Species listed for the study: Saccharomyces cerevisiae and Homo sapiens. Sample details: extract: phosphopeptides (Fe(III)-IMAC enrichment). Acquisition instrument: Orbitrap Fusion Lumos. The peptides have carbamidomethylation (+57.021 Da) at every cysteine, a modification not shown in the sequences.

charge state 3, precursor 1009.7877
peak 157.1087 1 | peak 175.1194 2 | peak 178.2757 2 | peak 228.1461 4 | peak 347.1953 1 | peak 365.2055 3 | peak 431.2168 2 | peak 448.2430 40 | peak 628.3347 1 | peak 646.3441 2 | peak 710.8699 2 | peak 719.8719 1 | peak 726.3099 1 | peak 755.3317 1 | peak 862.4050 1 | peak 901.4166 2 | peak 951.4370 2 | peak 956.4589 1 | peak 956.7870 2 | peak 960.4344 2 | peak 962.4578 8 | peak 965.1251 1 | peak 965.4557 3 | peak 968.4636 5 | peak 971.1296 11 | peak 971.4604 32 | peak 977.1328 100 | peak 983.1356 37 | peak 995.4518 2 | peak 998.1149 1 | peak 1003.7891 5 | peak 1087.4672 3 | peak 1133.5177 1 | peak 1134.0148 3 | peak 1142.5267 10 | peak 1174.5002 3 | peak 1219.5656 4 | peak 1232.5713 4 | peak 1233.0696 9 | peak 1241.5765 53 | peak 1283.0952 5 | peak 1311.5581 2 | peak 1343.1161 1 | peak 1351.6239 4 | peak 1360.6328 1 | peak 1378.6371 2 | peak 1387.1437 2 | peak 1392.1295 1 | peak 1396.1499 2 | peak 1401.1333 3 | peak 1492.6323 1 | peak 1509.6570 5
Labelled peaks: -
Candidates, best first: unassigned
Precursor neutral mass: 3026.341 Da